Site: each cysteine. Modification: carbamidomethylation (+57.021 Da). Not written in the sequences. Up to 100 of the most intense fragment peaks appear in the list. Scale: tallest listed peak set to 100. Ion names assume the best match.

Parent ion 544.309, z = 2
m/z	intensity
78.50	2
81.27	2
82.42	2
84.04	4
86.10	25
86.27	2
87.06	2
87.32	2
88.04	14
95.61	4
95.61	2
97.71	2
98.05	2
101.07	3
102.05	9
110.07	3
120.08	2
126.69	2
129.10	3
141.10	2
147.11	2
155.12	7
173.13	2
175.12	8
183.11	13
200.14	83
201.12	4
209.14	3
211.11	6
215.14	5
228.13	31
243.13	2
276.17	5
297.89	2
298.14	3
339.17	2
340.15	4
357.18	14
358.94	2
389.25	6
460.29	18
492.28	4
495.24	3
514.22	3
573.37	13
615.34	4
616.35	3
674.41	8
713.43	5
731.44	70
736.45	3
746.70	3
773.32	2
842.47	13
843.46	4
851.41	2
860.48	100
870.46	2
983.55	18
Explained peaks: 175.12 is y1 +R | 276.17 is y2 +T | 389.25 is y3 +L | 460.29 is y4 +A | 573.37 is y5 +I | 674.41 is y6 +T | 731.44 is y7 +G | 860.48 is y8 +E | 228.13 is b2 +NL | 357.18 is b3 +E | 713.43 is y7-H2O | 842.47 is y8-H2O | 843.46 is y8-NH3 | 211.11 is b2-NH3 | 339.17 is b3-H2O | 340.15 is b3-NH3 | 87.06 is a1 | 200.14 is a2 | 215.14 is int(TI) | 243.13 is int(LE) | 84.04 is imm(E-H2O) | 86.10 is imm(L/I) | 102.05 is imm(E)
Potential peptides:
#1 NLEGTIALTR, high
PTMs: none | Calculated mass: 1086.6033 Da | Explained intensity: 77% | Backbone bonds with an ion: 8 of 9 | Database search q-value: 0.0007

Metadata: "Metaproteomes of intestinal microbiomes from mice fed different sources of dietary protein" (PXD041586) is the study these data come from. Recorded for this sample: strain: C57BL/6J; material: feces; treatment: 20% casein protein diet. The protease used was trypsin. Instrument: Q Exactive HF, HCD.